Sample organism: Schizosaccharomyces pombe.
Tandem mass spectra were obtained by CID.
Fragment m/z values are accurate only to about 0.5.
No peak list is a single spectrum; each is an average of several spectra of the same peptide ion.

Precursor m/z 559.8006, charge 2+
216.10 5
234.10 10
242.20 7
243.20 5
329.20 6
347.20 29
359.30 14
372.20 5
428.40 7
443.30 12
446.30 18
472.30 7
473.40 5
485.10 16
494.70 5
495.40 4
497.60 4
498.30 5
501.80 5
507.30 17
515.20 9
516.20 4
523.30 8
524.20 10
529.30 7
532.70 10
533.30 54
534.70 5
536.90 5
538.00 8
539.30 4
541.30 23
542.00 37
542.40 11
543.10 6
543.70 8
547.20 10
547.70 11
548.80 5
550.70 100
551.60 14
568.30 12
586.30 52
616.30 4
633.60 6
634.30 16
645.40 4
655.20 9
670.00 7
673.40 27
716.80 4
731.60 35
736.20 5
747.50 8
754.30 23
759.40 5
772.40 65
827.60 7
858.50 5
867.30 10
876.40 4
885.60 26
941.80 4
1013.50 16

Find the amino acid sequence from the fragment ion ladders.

A neutral mass of 1117.587 Da follows from the precursor at m/z 559.8006 with charge 2+.

y fragments, read from the C-terminus, starting with one water and one proton (19.018):
y2 234.10: +215.08 = a gap that could be K/Q + S, or N + T
y3 347.20: +113.10 = L/I
y4 446.30: +99.10 = V
y5 533.30: +87.00 = S
y6 634.30: +101.00 = T
y7 747.50: +113.20 = L/I
y8 876.40: +128.90 = E
Whole peptide (MH+) minus the last y ion: 242.19 = a gap that could be E + L/I, or K/Q + N

b fragments, read from the N-terminus, starting with one proton (1.007):
b? 372.20: +371.19 = unidentified residues
b? 586.30: +214.10 = a gap that could be D + V, or L/I + T
b? 673.40: +87.10 = S
b? 772.40: +99.00 = V
b? 885.60: +113.20 = L/I
b? 1013.50: +127.90 = K/Q
Spacing between the final b ion and MH+ minus water: 87.08 = S

These singly charged ions give only part of the sequence: <242.19>ELTSVL(K/Q)S. Mass does not tell L from I, so L stands for either.

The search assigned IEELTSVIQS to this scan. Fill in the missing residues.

IE weighs 242.127, for the gap of 242.19.
The whole peptide comes to 1117.587 Da, against 1117.587 measured.

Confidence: 0.99
What each peak is:
m/z 216.10: y2-H2O+
m/z 234.10: y2+
m/z 329.20: y3-H2O+
m/z 347.20: y3+
m/z 372.20: b3+
m/z 446.30: y4+
m/z 515.20: y5-H2O+
m/z 533.30: y5+
m/z 550.70: parent-H2O++
m/z 568.30: b5-H2O+
m/z 586.30: b5+
m/z 616.30: y6-H2O+
m/z 634.30: y6+
m/z 673.40: b6+
m/z 747.50: y7+
m/z 754.30: b7-H2O+
m/z 772.40: b7+
m/z 858.50: y8-H2O+
m/z 876.40: y8+
m/z 885.60: b8+
m/z 1013.50: b9+